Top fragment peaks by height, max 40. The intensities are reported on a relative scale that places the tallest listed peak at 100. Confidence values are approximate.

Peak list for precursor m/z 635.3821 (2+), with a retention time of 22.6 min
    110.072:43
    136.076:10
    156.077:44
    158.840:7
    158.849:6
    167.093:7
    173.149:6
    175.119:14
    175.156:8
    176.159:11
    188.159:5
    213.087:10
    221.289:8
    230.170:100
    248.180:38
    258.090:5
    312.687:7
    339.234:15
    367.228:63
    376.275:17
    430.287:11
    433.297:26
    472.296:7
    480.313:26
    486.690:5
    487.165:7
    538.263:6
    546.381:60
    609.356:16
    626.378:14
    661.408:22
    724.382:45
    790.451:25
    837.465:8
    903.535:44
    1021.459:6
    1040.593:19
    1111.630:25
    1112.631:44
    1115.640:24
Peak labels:
230.170  intact tag
367.228  b1
546.381  y3
724.382  b4
903.535  y6
110.072  immonium H
433.297  y2
480.313  b2
790.451  y5
661.408  y4
376.275  y1
609.356  b3
339.234  a1
626.378  p-18^2
837.465  b5
Peptide call: [+229.1629]-HLEDLGK[+229.1629]
Confidence: 99%
Also possible: n/a
Calculated monoisotopic mass: 1268.7494 Da; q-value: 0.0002

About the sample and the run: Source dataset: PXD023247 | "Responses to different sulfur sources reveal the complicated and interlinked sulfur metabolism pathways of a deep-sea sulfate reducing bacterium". The specimen is from Oceanidesulfovibrio marinus. Conditions of this sample: run type: fraction series; strain: CS1; material: cells. Enzyme used for proteolysis: trypsin. The spectra come from Q Exactive Plus, and fragmentation was by HCD.